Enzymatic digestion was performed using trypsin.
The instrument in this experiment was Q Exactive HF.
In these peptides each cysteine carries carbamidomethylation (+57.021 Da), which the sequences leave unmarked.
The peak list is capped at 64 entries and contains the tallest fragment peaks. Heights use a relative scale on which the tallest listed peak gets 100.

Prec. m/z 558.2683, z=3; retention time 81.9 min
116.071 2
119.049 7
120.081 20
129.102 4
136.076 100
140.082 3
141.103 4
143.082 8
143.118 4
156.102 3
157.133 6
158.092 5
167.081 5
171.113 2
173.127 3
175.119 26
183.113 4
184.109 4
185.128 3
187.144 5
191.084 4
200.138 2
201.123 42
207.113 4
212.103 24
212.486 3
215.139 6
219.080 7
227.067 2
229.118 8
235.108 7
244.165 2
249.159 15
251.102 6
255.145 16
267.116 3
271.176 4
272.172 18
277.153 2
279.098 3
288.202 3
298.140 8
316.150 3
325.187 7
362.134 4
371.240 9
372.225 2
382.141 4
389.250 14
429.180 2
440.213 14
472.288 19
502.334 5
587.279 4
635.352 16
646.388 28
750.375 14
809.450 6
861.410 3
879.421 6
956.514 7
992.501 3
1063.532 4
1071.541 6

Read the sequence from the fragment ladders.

Given a precursor m/z of 558.2683 and a charge of 3+, the neutral mass equals 1671.783 Da.

y ions in order from the C-terminus, measured from water plus a proton (19.018):
y1 175.119: +156.101 = R
y2 272.172: +97.053 = P
y3 371.240: +99.068 = V
y4 472.288: +101.048 = T
y5 635.352: +163.064 = Y
y6 750.375: +115.023 = D
y7 879.421: +129.046 = E
y8 992.501: +113.080 = L/I
y9 1063.532: +71.031 = A
Whole peptide (MH+) minus the last y ion: 609.26 = an unread stretch

Start at 1.007 (a proton) and follow the b series from the N-terminus:
b2 229.118: +228.111 = a gap that fits D + L/I, or E + V, or M + P (order open)
b3 316.150: +87.032 = S

b 316.150 plus y 1063.532 differs from the neutral mass plus two protons by 294.12 = a gap that fits F + M(+15.99), or M + Y (order open)

These steps get as far as <228.111>S<294.12>ALEDYTVPR, leaving the gaps open. Any L could be I.

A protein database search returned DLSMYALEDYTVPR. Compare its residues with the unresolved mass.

DL weighs 228.111, for the gap of 228.111.
MY weighs 294.104, for the gap of 294.12.
The whole peptide comes to 1671.781 Da, against 1671.783 measured.

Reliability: 99%
Labelled peaks:
175.119 → y1 +R
272.172 → y2 +P
371.240 → y3 +V
472.288 → y4 +T
635.352 → y5 +Y
750.375 → y6 +D
879.421 → y7 +E
440.213 → y7^2
992.501 → y8 +L
1063.532 → y9 +A
229.118 → b2 +DL
316.150 → b3 +S
158.092 → y1-17
255.145 → y2-17
861.410 → y7-18
298.140 → b3-18
429.180 → b4-18
201.123 → a2
157.133 → internal-AL-28
185.128 → internal-AL
191.084 → internal-SM-28
207.113 → internal-YA-28
219.080 → internal-SM
235.108 → internal-YA
251.102 → internal-DY-28
279.098 → internal-DY
382.141 → internal-SMY
136.076 → immonium Y